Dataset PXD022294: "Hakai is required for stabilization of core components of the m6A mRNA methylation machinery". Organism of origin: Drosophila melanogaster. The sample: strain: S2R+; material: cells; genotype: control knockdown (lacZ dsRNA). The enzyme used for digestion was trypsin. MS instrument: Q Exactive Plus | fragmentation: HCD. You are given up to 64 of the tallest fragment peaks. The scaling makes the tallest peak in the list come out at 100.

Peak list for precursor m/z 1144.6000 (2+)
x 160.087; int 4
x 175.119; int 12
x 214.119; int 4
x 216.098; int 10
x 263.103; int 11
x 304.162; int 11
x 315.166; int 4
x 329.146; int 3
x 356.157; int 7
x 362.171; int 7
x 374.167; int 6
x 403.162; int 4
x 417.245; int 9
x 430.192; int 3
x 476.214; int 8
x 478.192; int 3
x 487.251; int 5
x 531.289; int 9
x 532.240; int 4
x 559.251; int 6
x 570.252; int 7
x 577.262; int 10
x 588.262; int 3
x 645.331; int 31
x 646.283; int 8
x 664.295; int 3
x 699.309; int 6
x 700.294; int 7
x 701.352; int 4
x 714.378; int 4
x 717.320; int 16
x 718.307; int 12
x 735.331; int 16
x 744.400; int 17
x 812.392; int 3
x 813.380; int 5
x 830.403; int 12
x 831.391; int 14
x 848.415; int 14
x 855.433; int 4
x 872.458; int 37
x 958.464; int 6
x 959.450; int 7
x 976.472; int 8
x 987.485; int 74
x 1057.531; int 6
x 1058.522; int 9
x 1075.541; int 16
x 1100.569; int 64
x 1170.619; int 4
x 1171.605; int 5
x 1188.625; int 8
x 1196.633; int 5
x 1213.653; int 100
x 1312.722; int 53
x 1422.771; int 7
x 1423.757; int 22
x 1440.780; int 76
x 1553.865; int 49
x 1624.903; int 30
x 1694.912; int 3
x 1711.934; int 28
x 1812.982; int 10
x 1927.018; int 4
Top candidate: FDVNTSAIQVLIDQVNNLER
ID confidence: almost certain, 99%
Mods: none | Matched intensity: 93% | Organism: Drosophila melanogaster | Residues whose order the peaks leave open: F1-D2
Explained peaks: 175.119 = y1 | 304.162 = y2 | 417.245 = y3 | 531.289 = y4 | 645.331 = y5 | 744.400 = y6 | 872.458 = y7 | 987.485 = y8 | 1100.569 = y9 | 1213.653 = y10 | 1312.722 = y11 | 1440.780 = y12 | 1553.865 = y13 | 1624.903 = y14 | 1711.934 = y15 | 1812.982 = y16 | 1927.018 = y17 | 263.103 = b2 | 362.171 = b3 | 476.214 = b4 | 577.262 = b5 | 664.295 = b6 | 735.331 = b7 | 848.415 = b8 | 976.472 = b9 | 1075.541 = b10 | 1188.625 = b11 | 855.433 = y7-NH3 | 1196.633 = y10-NH3 | 1422.771 = y12-H2O | 1423.757 = y12-NH3 | 1694.912 = y15-NH3 | 559.251 = b5-H2O | 646.283 = b6-H2O | 717.320 = b7-H2O | 718.307 = b7-NH3 | 830.403 = b8-H2O | 831.391 = b8-NH3 | 958.464 = b9-H2O | 959.450 = b9-NH3 | 1057.531 = b10-H2O | 1058.522 = b10-NH3 | 1170.619 = b11-H2O | 1171.605 = b11-NH3 | 214.119 = internal VN | 216.098 = internal NT | 315.166 = internal VNT | 329.146 = internal DVN | 374.167 = internal NTSA | 430.192 = internal DVNT